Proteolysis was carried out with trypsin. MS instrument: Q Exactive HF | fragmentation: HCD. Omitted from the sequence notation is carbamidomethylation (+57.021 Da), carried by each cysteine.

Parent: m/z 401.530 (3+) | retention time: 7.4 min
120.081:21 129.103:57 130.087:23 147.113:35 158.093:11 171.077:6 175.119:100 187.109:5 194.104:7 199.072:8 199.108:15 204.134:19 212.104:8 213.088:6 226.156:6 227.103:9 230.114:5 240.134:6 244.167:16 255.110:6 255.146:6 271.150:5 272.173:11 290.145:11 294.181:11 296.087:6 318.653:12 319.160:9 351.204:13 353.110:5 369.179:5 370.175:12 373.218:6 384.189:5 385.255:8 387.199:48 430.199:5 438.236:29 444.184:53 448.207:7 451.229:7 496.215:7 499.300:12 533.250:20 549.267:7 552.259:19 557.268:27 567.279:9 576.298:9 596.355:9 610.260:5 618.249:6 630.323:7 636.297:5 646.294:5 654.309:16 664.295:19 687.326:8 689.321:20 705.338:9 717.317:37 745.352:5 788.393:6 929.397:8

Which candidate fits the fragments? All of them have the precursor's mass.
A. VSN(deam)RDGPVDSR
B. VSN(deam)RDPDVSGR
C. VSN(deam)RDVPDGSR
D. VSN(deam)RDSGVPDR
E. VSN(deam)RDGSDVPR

D fits best. Compare the matched b and y ions: 6 for A, 6 for B, 6 for C, 10 for D and 8 for E.

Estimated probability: 98%
Fragment annotation:
  158.09 y1-NH3
  175.12 y1
  187.11 b2
  194.10 y3++
  290.15 y2
  369.18 internal-GVPD
  370.18 y3-NH3
  387.20 y3
  451.23 y8++
  552.26 y10++
  630.32 y6
  689.32 a7
  717.32 b7
  745.35 y7